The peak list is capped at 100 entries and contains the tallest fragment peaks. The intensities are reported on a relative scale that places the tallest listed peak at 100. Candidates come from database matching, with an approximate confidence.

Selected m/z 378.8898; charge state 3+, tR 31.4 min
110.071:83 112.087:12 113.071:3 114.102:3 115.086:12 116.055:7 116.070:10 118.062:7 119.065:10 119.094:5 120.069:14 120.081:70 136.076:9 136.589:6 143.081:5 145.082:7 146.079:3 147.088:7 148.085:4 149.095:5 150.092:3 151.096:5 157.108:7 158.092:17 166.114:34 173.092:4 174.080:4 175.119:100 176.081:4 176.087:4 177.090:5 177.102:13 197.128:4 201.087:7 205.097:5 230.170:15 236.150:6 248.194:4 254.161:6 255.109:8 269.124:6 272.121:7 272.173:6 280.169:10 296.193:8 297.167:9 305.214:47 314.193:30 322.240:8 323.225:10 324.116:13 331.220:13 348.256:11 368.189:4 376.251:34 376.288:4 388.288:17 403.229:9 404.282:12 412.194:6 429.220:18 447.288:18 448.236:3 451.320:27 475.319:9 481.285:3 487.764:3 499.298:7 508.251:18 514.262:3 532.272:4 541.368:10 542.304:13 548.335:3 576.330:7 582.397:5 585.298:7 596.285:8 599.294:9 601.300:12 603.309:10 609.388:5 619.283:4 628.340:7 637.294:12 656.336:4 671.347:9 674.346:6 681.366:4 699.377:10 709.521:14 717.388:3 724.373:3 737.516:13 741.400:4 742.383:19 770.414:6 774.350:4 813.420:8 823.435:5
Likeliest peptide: (tmtpro)-AAELDRR - fairly high
Modified residues: a TMTpro tag on the N-terminus
Monoisotopic mass: 1133.6478 Da
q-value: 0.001
Observed mass: 1133.648 Da
Stretches of unproven order: L4-D5
Peak assignments:
- immonium R-NH3, 112.087
- y(1)-H2O, 157.108
- y(1)-NH3, 158.092
- y(2)^2, 166.114
- y(1), 175.119
- y(4)^2, 280.169
- tag ion, 305.214
- y(2)-NH3, 314.193
- y(2), 331.220
- a(1), 348.256
- b(1), 376.251
- y(3)-NH3, 429.220
- b(2), 447.288
- ELDR internal, 514.262
- y(4)-NH3, 542.304
- a(3), 548.335
- b(3), 576.330
- y(5)-NH3, 671.347
- y(6)-H2O, 741.400
- y(6)-NH3, 742.383

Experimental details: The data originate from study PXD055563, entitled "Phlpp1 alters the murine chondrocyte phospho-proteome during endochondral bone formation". Organism of origin: Mus musculus. Sample conditions: material: chondrocytes; extract: total protein (unenriched); fraction: 05. Digestion: trypsin. Data acquired on Orbitrap Fusion Lumos.